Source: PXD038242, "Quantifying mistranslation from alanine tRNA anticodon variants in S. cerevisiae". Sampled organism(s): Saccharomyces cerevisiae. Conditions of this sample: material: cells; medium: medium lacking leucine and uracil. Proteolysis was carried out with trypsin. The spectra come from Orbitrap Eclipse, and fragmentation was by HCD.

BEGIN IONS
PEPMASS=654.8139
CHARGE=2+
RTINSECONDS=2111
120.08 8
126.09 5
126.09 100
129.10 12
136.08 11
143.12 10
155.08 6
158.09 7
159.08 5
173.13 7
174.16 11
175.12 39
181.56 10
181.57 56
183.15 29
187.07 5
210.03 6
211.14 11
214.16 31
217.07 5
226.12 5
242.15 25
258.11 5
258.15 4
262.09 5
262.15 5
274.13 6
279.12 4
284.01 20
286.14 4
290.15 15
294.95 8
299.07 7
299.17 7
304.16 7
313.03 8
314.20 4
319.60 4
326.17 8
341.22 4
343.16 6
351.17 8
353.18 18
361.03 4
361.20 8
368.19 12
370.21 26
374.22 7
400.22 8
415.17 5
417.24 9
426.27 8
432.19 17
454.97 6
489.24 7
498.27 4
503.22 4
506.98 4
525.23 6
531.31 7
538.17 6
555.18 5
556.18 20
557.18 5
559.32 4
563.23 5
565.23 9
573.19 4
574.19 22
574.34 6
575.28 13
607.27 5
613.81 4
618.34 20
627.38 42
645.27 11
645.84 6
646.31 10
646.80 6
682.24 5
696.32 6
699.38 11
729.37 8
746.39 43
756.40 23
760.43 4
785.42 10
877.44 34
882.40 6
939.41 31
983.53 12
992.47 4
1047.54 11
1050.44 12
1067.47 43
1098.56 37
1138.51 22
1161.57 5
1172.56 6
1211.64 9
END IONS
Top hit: M(+15.99)NK(+42.01)MQSK(+42.01)WR - good
Formula: C55H89N17O16S2; Precursor mass error: +1.4 ppm; Share of listed intensity explained: 28%; Bond coverage: 8 of 8; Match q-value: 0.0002; Taxon: Saccharomyces cerevisiae; Measured neutral mass: 1307.613 Da; Order not fixed by the main ion series: none
Identified fragments: 175.12 is y1, 361.20 is y2, 531.31 is y3, 618.34 is y4, 746.39 is y5, 877.44 is y6, 1047.54 is y7, 1161.57 is y8, 262.09 is b2, 432.19 is b3, 563.23 is b4, 158.09 is y1-17, 729.37 is y5-17, 368.19 is b3-64, 415.17 is b3-17, 646.31 is parent-17(2+), 126.09 is Imm-K(ac)-17, 143.12 is Imm-K(ac)